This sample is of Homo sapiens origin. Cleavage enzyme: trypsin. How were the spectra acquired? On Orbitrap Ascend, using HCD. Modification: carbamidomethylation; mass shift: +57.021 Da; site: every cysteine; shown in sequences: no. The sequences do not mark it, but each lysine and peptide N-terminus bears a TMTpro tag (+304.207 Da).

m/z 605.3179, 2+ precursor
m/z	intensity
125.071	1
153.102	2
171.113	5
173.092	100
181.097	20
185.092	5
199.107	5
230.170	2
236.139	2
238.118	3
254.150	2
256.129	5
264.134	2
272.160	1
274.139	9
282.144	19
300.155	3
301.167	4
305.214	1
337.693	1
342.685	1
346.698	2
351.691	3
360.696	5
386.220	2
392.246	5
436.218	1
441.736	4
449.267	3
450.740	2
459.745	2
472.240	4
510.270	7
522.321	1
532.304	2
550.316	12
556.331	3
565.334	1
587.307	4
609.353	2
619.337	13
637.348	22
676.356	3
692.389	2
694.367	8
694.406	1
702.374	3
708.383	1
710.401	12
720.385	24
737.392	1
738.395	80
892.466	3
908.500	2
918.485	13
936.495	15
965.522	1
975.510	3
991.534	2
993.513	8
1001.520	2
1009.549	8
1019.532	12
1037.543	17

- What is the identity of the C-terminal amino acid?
  That is glycine (G).

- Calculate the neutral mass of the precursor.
  The expression (m/z − 1.00728) × 2 evaluates to 1208.621 Da.

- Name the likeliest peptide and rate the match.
  SGTSTPTTPG (99%)

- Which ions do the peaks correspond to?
  171.113 is internal-TP-CO; 173.092 is y2; 181.097 is internal-TP-H2O; 199.107 is internal-TP; 256.129 is y3-H2O; 274.139 is y3; 282.144 is internal-TPT-H2O; 300.155 is internal-TPT; 305.214 is cleaved tag; 392.246 is b1; 449.267 is b2; 472.240 is y5; 522.321 is a3; 532.304 is b3-H2O; 550.316 is b3; 609.353 is a4; 619.337 is b4-H2O; 637.348 is b4; 710.401 is a5; 720.385 is b5-H2O; 738.395 is b5; 908.500 is a7; 918.485 is b7-H2O; 936.495 is b7; 1009.549 is a8; 1019.532 is b8-H2O; 1037.543 is b8

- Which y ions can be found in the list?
  y2, y3 and y5.

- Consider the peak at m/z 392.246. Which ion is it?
  m/z 392.246 represents b1, namely the first residue (S), charge 1+.

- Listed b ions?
  b1, b2, b3, b4, b5, b7 and b8.